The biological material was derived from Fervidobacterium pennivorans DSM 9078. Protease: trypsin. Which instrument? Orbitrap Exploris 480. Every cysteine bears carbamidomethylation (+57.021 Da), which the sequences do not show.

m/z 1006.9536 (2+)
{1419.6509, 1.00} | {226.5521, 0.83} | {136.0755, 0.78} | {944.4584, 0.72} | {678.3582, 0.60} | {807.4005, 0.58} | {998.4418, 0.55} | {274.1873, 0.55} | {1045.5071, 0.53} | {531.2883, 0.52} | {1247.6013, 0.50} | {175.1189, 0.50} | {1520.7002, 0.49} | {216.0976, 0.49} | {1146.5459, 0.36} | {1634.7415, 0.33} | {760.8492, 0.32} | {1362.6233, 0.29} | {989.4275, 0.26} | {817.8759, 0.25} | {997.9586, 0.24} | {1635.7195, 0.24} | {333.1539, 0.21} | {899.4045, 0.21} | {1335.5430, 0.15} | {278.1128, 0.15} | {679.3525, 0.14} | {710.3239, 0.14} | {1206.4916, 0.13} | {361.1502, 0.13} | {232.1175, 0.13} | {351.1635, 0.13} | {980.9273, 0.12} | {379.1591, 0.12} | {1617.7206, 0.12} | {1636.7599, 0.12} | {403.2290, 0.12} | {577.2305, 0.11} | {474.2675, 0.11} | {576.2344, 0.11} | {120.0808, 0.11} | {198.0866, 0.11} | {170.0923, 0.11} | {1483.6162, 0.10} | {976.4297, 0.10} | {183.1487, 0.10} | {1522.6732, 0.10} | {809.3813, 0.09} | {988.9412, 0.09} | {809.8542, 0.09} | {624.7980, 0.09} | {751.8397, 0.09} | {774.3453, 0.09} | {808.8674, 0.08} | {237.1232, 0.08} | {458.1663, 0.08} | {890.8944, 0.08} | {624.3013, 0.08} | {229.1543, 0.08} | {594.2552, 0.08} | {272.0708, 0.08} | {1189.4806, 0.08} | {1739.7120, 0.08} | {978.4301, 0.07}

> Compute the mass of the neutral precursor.
In daltons, 2011.893, from (m/z − 1.00728) × 2.

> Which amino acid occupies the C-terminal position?
Arginine (R).

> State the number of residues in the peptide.
It has 19 residues.

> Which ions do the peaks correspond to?
175.1189 = y1 | 274.1873 = y2 | 403.2290 = y3 | 474.2675 = y4 | 531.2883 = y5 | 678.3582 = y6 | 807.4005 = y7 | 944.4584 = y8 | 1045.5071 = y9 | 1146.5459 = y10 | 1247.6013 = y11 | 624.3013 = y11^2 | 1362.6233 = y12 | 1419.6509 = y13 | 710.3239 = y13^2 | 1520.7002 = y14 | 760.8492 = y14^2 | 1634.7415 = y15 | 817.8759 = y15^2 | 899.4045 = y16^2 | 978.4301 = y18^2 | 216.0976 = b3 | 379.1591 = b4 | 594.2552 = b6 | 1206.4916 = b12 | 1335.5430 = b13 | 1739.7120 = b17 | 751.8397 = y14-H2O^2 | 1617.7206 = y15-NH3 | 808.8674 = y15-H2O^2 | 890.8944 = y16-NH3^2 | 198.0866 = b3-H2O | 361.1502 = b4-H2O | 576.2344 = b6-H2O | 577.2305 = b6-NH3 | 1189.4806 = b12-NH3 | 351.1635 = a4 | 998.4418 = p-NH3^2 | 278.1128 = YN internal | 120.0808 = Imm-F | 136.0755 = Imm-Y | 624.7980 = y11^2 iso1

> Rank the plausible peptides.
GGTYNTGDTTTHEFGAEVR (99%)

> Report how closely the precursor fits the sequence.
The m/z should be 1006.9509 in theory, so the error is +2.7 ppm.

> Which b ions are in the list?
b3, b4, b6, b12, b13 and b17.